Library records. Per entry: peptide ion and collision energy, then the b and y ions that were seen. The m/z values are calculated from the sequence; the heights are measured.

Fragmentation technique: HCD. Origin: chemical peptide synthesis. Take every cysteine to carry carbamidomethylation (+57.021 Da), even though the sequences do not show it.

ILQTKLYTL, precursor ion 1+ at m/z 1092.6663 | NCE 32
227.175: 0.404 "b2+"
355.234: 0.688 "b3+"
456.282: 0.454 "b4+"
584.377: 0.443 "b5+"
697.461: 1.000 "b6+"
860.524: 0.388 "b7+"
961.572: 0.182 "b8+"

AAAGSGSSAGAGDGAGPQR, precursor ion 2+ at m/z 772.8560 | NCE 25
143.081: 0.073 "b2+"
175.119: 0.124 "y1+"
214.119: 0.067 "b3+"
271.140: 0.118 "b4+"
303.178: 0.024 "y2+"
358.172: 0.186 "b5+"
400.230: 0.153 "y3+"
415.194: 0.111 "b6+"
457.252: 0.457 "y4+"
502.226: 0.138 "b7+"
522.247: 0.030 "y12++"
528.289: 0.067 "y5+"
585.310: 0.321 "y6+"
589.258: 0.158 "b8+"
594.274: 0.052 "y14++"
637.790: 0.146 "y15++"
660.295: 0.227 "b9+"
666.300: 0.423 "y16++"
700.337: 0.119 "y7+"
701.819: 0.855 "y17++"
717.316: 0.092 "b10+"
737.337: 0.095 "y18++"
757.359: 0.631 "y8+"
788.353: 0.195 "b11+"
828.396: 0.231 "y9+"
845.375: 0.049 "b12+"
885.417: 1.000 "y10+"
956.454: 0.469 "y11+"
960.402: 0.127 "b13+"
1017.423: 0.029 "b14+"
1043.486: 0.442 "y12+"
1088.460: 0.122 "b15+"
1130.518: 0.232 "y13+"
1145.482: 0.037 "b16+"
1187.540: 0.360 "y14+"
1274.572: 0.109 "y15+"
1331.594: 0.090 "y16+"
1370.593: 0.050 "b18+"
1402.631: 0.038 "y17+"

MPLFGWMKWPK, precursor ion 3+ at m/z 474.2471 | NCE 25
147.113: 0.012 "y1+"
229.101: 0.017 "b2+"
244.166: 0.062 "y2+"
279.674: 0.003 "y4++"
342.185: 0.014 "b3+"
345.194: 0.007 "y5++"
430.245: 0.032 "y3+"
438.233: 0.005 "y6++"
466.744: 0.023 "y7++"
489.253: 0.004 "b4+"
540.278: 0.135 "y8++"
546.274: 0.004 "b5+"
558.340: 0.024 "y4+"
596.820: 0.180 "y9++"
637.814: 0.003 "b10++"
645.347: 1.000 "y10++"
689.380: 0.029 "y5+"
732.354: 0.015 "b6+"
863.394: 0.003 "b7+"
875.460: 0.011 "y6+"
932.481: 0.042 "y7+"
1079.550: 0.065 "y8+"
1192.634: 0.007 "y9+"

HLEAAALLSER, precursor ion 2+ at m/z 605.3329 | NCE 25
175.119: 0.057 "y1+"
251.150: 1.000 "b2+"
304.162: 0.010 "y2+"
380.193: 0.128 "b3+"
391.194: 0.049 "y3+"
410.240: 0.003 "b8++"
451.230: 0.089 "b4+"
453.756: 0.001 "b9++"
504.278: 0.050 "y4+"
522.267: 0.079 "b5+"
536.803: 0.018 "y10++"
593.304: 0.053 "b6+"
617.362: 0.068 "y5+"
688.399: 0.102 "y6+"
706.388: 0.039 "b7+"
759.436: 0.113 "y7+"
819.472: 0.029 "b8+"
830.473: 0.199 "y8+"
906.504: 0.006 "b9+"
959.516: 0.757 "y9+"
1035.547: 0.008 "b10+"
1072.600: 0.212 "y10+"

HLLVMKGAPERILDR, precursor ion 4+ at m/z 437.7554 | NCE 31
175.119: 0.162 "y1+"
251.150: 0.175 "b2+"
290.146: 0.012 "y2+"
300.175: 0.017 "y7+++"
336.711: 0.039 "y5++"
364.234: 0.145 "b3+"
385.560: 0.050 "y10+++"
390.233: 0.010 "b7++"
401.233: 0.005 "y6++"
403.230: 0.022 "y3+"
411.569: 0.009 "b11+++"
425.752: 0.039 "b8++"
429.240: 0.034 "y11+++"
449.759: 0.178 "y7++"
462.262: 0.021 "y12+++"
463.303: 0.253 "b4+"
485.277: 0.062 "y8++"
499.957: 0.045 "y13+++"
513.788: 1.000 "y9++"
516.314: 0.025 "y4+"
525.301: 0.025 "b14+++"
537.652: 0.060 "y14+++"
538.800: 0.005 "b10++"
577.836: 0.303 "y10++"
594.343: 0.075 "b5+"
643.356: 0.100 "y11++"
673.392: 0.014 "b12++"
692.890: 0.035 "y12++"
749.432: 0.005 "y13++"

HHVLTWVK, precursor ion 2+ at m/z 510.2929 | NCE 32
147.113: 0.749 "y1+"
246.181: 0.201 "y2+"
275.125: 0.688 "b2+"
374.194: 0.138 "b3+"
432.261: 0.071 "y3+"
441.763: 1.000 "y7++"
487.278: 0.092 "b4+"
533.308: 0.154 "y4+"
588.325: 0.213 "b5+"
646.392: 0.318 "y5+"
745.461: 0.593 "y6+"
774.405: 0.312 "b6+"
873.473: 0.116 "b7+"
882.520: 0.303 "y7+"

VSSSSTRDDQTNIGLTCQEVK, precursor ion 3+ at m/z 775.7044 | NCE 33
147.113: 0.125 "y1+"
187.108: 0.159 "b2+"
246.181: 0.063 "y2+"
503.282: 0.068 "y4+"
532.236: 0.048 "b10++"
639.781: 0.059 "b12++"
663.313: 0.129 "y5+"
764.361: 0.385 "y6+"
877.445: 0.119 "y7+"
934.466: 1.000 "y8+"
982.971: 0.063 "y17++"
1026.487: 0.059 "y18++"
1047.550: 0.132 "y9+"
1063.465: 0.108 "b10+"
1070.003: 0.121 "y19++"
1113.519: 0.146 "y20++"
1161.593: 0.096 "y10+"
1278.556: 0.254 "b12+"
1561.745: 0.045 "b15+"